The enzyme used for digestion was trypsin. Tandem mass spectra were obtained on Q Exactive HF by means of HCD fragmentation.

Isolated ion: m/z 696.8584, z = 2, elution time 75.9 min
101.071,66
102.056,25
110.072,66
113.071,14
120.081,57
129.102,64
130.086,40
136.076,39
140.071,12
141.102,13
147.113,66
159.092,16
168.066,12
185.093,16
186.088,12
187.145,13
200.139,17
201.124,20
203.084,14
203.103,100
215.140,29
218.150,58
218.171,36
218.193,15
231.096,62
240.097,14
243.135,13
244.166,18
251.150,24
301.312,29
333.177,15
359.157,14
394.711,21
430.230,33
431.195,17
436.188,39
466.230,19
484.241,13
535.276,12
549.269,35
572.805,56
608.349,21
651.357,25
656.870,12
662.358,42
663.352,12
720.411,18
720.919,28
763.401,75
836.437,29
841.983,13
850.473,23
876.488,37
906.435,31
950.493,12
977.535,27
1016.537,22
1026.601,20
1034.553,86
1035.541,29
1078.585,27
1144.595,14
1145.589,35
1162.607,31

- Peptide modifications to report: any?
  No, there is none to report.

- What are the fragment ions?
  y1 +K = 147.113, y2 +A = 218.150, y3 +D = 333.177, y4 +C = 436.188, y5 +L = 549.269, y6 +L = 662.358, y7 +T = 763.401, y8 +L = 876.488, y9 +T = 977.535, y10 +G = 1034.553, y11 +Q = 1162.607, b2 +TE = 231.096, b3 +Q = 359.157, y1-H2O = 129.102, y1-NH3 = 130.086, y2-H2O = 200.139, y2-NH3 = 201.124, y8-NH3²⁺ = 430.230, y10-H2O = 1016.537, y11-H2O = 1144.595, y11-NH3 = 1145.589, y11-H2O²⁺ = 572.805, a2 = 203.103, int(QG) = 186.088, int(TL-CO) = 187.145, int(TL) = 215.140, imm. Q = 101.071, imm. E = 102.056

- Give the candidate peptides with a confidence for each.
  TEQGTLTLLCDAK - 99%
Likely interfering peptide: MALDIEIAAYRK, charge 2, m/z 697.38; its peaks: b2 = 203.084, b4 = 431.195, y5 = 608.349, y7 = 850.473, y9 = 1078.585